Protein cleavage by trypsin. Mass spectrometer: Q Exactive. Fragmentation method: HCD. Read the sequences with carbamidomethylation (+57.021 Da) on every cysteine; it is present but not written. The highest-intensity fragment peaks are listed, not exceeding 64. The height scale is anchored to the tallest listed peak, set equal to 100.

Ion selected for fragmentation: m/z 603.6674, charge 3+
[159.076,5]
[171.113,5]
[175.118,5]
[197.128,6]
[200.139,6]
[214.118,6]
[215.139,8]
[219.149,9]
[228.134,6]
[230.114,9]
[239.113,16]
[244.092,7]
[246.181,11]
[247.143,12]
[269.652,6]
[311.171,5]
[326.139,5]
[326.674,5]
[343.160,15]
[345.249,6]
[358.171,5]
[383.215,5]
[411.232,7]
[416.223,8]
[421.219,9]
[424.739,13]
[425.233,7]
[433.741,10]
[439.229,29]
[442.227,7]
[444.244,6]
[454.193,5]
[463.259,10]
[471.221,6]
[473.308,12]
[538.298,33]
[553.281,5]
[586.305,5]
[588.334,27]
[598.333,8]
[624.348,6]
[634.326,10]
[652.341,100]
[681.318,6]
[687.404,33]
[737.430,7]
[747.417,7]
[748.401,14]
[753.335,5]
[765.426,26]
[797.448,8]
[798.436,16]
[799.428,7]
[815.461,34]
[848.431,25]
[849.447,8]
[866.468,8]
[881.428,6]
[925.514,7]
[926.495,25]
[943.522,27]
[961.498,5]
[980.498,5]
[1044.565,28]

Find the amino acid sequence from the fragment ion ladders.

The 3+ precursor ion, m/z 603.6674, has neutral mass 1807.980 Da.

y series, C-terminal residue first, counted from water plus a proton (19.018):
y2 246.181: +227.163 = a gap (could be K + V, in either order)
y3 345.249: +99.068 = V
y4 473.308: +128.059 = Q
y5 588.334: +115.026 = D
y6 687.404: +99.070 = V
y7 815.461: +128.057 = Q
y8 943.522: +128.061 = Q
y9 1044.565: +101.043 = T
Difference between MH+ and the last y ion: 764.42 = a stretch that the mass alone does not identify

Series: b; read from: N-terminus; start: a proton (1.007):
b2 239.113: +238.106 = a gap (could be H + T, in either order)
b4 439.229: +200.116 = a gap (could be L/I + S, or T + V, in either order)
b5 538.298: +99.069 = V
b6 652.341: +114.043 = N
b7 765.426: +113.085 = L/I
b8 866.468: +101.042 = T

Reading, N- to C-terminus: {238.106}{200.116}VNLTQQVDQV{227.163} (unresolved stretches are given as masses). Leu and Ile weigh the same, so both are written L.

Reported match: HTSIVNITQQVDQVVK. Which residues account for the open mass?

Gap 238.106 -> HT (238.107)
Gap 200.116 -> SI (200.116)
Gap 227.163 -> VK (227.163)
Calculated mass 1807.979 Da; observed 1807.980 Da.

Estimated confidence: confident, 99%
Marked peaks:
- 197.128: IT-18 internal
- 200.139: NI-28 internal
- 214.118: VN internal
- 215.139: IT internal
- 228.134: NI internal
- 230.114: TQ internal
- 239.113: b2
- 244.092: DQ internal
- 246.181: y2
- 269.652: b5^2
- 326.674: b6^2
- 343.160: QVD internal
- 345.249: y3
- 358.171: TQQ internal
- 383.215: b7^2
- 411.232: a4
- 421.219: b4-18
- 433.741: b8^2
- 439.229: b4
- 442.227: VDQV internal
- 463.259: y8-18^2
- 471.221: QQVD internal
- 473.308: y4
- 538.298: b5
- 553.281: b10-17^2
- 588.334: y5
- 624.348: a6
- 634.326: b6-18
- 652.341: b6
- 687.404: y6
- 737.430: a7
- 747.417: b7-18
- 748.401: b7-17
- 765.426: b7
- 797.448: y7-18
- 798.436: y7-17
- 815.461: y7
- 849.447: b8-17
- 866.468: b8
- 925.514: y8-18
- 926.495: y8-17
- 943.522: y8
- 1044.565: y9